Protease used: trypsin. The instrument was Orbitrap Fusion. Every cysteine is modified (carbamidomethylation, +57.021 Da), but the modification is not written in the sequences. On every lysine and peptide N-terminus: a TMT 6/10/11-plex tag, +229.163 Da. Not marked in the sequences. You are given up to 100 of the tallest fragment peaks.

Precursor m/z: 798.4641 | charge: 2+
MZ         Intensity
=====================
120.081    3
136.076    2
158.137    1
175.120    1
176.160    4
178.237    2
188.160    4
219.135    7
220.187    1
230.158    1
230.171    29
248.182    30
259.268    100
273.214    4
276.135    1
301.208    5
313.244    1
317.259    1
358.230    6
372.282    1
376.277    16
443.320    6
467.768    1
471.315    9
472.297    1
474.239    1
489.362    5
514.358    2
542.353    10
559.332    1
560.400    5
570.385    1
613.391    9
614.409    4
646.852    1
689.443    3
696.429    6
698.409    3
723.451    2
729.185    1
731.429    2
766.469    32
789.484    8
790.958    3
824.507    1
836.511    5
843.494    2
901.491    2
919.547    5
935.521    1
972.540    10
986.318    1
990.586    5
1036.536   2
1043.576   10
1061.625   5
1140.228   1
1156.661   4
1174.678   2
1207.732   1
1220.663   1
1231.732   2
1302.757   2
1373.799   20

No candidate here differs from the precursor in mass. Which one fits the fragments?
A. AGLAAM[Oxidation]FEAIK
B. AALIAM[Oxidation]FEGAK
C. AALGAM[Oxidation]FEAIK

A (AGLAAM[Oxidation]FEAIK). Matched fragment ions of the b and y series: 12 for A, 3 for B and 10 for C.

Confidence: confident
Identified fragments:
ion	m/z
imm F	120.081
tag ion	230.171
a1	273.214
b1	301.208
b2	358.230
y1	376.277
a3	443.320
b3	471.315
y2	489.362
a4	514.358
b4	542.353
y3	560.400
b5	613.391
y4	689.443
b6-CH4SO	696.429
parent-CH4SO++	766.469
y5	836.511
b7-CH4SO	843.494
y6-CH4SO	919.547
b8-CH4SO	972.540
y7-CH4SO	990.586
b8	1036.536
b9-CH4SO	1043.576
y8-CH4SO	1061.625
b10-CH4SO	1156.661
b10	1220.663
y10-CH4SO	1231.732